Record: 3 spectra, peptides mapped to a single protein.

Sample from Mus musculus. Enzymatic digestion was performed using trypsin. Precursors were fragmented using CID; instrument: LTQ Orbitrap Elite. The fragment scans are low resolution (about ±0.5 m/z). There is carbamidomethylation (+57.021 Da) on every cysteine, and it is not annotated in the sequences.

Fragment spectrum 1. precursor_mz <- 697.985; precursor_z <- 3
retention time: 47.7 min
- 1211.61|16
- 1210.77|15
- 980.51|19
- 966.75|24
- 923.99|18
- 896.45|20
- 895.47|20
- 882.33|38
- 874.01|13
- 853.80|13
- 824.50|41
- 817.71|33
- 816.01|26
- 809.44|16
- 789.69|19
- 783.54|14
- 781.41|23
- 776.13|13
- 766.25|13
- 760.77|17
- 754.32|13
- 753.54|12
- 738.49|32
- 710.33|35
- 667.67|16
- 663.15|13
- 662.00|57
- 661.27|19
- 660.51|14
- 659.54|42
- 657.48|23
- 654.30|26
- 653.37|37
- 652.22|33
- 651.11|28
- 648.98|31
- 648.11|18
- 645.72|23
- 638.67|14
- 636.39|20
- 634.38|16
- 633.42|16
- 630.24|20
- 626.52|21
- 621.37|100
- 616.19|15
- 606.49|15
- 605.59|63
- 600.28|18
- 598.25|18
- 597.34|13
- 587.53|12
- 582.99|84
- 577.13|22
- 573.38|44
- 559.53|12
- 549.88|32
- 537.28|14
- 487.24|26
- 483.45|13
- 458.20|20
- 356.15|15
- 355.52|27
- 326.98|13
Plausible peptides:
* DDDVGDHQPFANAHDVLAR [99%]
Fragment annotation:
458.20 y4+
573.38 y5+
582.99 y16+++
605.59 y11++
621.37 y17+++
710.33 y6+
738.49 y13++
754.32 b7+
760.77 b14++
781.41 y7+
817.71 b15++
824.50 y15++
874.01 y16++
882.33 b8+
895.47 y8+
923.99 b17++
1210.77 y11+

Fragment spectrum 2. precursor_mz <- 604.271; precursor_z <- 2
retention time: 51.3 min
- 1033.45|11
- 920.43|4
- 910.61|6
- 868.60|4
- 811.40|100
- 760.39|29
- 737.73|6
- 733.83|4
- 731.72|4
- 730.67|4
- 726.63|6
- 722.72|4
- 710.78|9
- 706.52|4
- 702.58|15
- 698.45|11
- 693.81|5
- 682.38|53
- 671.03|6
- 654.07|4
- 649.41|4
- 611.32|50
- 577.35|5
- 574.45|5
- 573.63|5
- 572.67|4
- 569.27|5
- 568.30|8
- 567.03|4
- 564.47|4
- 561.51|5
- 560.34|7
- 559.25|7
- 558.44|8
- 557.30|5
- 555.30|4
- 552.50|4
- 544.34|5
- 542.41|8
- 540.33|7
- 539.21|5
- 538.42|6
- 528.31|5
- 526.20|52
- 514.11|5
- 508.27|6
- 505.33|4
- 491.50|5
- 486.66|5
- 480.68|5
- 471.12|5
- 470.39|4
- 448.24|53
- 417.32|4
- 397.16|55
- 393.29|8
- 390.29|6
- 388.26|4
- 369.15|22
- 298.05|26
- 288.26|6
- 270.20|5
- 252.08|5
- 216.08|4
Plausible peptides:
* [+27.9949]-GPDVEAYCLR [90%]
Fragment annotation:
288.26 y2+
298.05 b3+
369.15 a4+
397.16 b4+
448.24 y3+
508.27 b5-H2O+
526.20 b5+
611.32 y4+
682.38 y5+
760.39 b7+
811.40 y6+
920.43 b8+
1033.45 b9+

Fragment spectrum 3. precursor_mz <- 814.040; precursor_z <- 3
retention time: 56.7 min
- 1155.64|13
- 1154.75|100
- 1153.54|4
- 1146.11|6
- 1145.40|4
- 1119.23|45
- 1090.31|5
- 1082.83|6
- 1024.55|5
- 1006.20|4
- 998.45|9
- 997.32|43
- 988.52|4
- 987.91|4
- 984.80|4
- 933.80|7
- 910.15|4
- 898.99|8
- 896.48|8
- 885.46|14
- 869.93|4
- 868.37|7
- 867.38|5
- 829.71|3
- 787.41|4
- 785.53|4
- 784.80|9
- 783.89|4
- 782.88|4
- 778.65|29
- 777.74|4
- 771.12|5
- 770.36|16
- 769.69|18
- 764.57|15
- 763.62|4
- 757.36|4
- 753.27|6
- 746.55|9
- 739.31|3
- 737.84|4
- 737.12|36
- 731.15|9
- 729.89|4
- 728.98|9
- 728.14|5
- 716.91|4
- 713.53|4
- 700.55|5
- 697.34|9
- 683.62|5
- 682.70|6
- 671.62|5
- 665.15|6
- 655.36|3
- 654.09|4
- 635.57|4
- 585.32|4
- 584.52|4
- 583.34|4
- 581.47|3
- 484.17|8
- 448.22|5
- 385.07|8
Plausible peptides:
* LFGHSQLLQSDDDVGDHQPFAN [98%]
Fragment annotation:
448.22 y4+
697.34 b19+++
728.98 b13++
746.55 b20+++
778.65 b14++
867.38 y8-H2O+
885.46 y8+
896.48 b8+
997.32 b18++
1024.55 b9+
1119.23 b20++
1154.75 b21++

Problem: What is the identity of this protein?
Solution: Transmembrane protein 9B (Tmem9b, Q9JJR8).

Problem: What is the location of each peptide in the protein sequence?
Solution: GPDVEAYCLR (80-89), LFGHSQLLQSDDDVGDHQPFAN (134-155), DDDVGDHQPFANAHDVLAR (144-162).

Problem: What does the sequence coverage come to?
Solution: covered=39; length=199 residues; coverage=20%